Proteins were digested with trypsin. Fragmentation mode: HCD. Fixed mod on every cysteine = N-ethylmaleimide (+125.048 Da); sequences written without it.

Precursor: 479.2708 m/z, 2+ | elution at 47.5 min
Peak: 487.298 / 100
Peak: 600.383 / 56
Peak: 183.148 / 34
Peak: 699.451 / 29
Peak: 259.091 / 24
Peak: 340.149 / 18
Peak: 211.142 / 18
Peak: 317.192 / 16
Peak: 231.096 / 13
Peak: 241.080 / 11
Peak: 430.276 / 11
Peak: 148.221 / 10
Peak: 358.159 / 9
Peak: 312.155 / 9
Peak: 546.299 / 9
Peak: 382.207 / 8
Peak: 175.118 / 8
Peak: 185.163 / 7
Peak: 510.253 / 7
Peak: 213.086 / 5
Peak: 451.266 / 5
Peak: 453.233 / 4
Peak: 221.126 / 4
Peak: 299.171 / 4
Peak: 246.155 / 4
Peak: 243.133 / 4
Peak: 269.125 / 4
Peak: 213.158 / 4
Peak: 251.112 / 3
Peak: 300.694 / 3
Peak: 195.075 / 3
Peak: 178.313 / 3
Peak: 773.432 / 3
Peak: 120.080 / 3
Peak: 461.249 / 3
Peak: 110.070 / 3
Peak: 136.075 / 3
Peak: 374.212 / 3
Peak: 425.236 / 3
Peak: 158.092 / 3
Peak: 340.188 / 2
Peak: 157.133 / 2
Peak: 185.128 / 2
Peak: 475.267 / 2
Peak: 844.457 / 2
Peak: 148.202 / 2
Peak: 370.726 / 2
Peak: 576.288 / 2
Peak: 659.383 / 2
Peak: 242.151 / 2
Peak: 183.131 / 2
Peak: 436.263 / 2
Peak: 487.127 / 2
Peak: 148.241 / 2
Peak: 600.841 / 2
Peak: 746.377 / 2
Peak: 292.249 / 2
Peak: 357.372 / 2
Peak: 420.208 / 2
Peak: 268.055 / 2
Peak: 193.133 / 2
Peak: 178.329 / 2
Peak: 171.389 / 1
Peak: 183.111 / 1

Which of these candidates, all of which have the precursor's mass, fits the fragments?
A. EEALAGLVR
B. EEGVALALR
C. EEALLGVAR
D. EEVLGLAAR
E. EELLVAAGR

D, that is, EEVLGLAAR.

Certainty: near certain
Labelled peaks: y5 = 487.298, y6 = 600.383, y7 = 699.451, b2 = 259.091, b3-H2O = 340.149, y3 = 317.192, a2 = 231.096, b2-H2O = 241.080, y4 = 430.276, b3 = 358.159, y1 = 175.118, internal-VL-CO = 185.163, b5-H2O = 510.253, b4-H2O = 453.233, y2 = 246.155, internal-VL = 213.158, y6^2 = 300.694, y1-NH3 = 158.092, internal-LA-CO = 157.133, internal-LA = 185.128, internal-GLA = 242.151